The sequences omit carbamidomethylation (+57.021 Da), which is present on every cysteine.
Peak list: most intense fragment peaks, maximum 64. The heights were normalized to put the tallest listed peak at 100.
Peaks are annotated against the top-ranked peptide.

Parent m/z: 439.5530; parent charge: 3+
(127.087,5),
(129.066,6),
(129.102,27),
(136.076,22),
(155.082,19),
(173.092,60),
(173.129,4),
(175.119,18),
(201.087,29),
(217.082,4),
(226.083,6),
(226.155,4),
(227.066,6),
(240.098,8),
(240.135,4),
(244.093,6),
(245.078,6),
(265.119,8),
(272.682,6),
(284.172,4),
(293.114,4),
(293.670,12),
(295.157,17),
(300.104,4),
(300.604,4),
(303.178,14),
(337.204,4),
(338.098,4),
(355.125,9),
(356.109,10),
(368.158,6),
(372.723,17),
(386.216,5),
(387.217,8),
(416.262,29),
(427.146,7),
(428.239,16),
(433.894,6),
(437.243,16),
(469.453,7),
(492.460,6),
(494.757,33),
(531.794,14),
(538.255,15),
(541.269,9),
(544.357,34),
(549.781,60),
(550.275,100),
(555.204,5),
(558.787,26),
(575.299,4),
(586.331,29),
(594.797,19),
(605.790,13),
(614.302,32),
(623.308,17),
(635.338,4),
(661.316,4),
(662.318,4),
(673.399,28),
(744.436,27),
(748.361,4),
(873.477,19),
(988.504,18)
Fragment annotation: 175.119 is y1 +R, 303.178 is y2 +Q, 416.262 is y3 +L, 544.357 is y4 +K, 272.682 is y4++, 673.399 is y5 +E, 337.204 is y5++, 744.436 is y6 +A, 372.723 is y6++, 873.477 is y7 +E, 437.243 is y7++, 988.504 is y8 +D, 494.757 is y8++, 558.787 is y9++ +Q, 623.308 is y10++ +E, 201.087 is b2 +AE, 428.239 is y7-H2O++, 549.781 is y9-H2O++, 550.275 is y9-NH3++, 614.302 is y10-H2O++, 427.146 is b4-NH3, 555.204 is b5-H2O, 173.092 is a2, 217.082 is internal DE-CO, 227.066 is internal DE-H2O, 244.093 is internal QD, 245.078 is internal DE
Best candidate: AEQDEAEKLQR (99%)
Theoretical neutral mass: 1315.6368 Da
Mass error: +0.3 ppm
Backbone bonds with an ion: 10 of 10
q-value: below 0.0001
Source protein: Ribosome biogenesis regulatory protein homolog (RRS1, Q15050)
Position in protein: 13-23
Protein's organism: Homo sapiens
Precursor neutral mass: 1315.637 Da
Order taken from the database: none

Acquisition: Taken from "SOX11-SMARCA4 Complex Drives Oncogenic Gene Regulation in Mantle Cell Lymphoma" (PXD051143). Source organism: Homo sapiens. The sample: strain: JVM2; material: nuclear protein extract; genotype: BioID2 only (control); treatment: doxycycline 0.1 ug/mL and biotin 50 uM; time: 24 h; extract: streptavidin pull-down of biotinylated proteins. Digested with trypsin. The peptide ions were fragmented by HCD; the mass spectrometer was Orbitrap Fusion Lumos.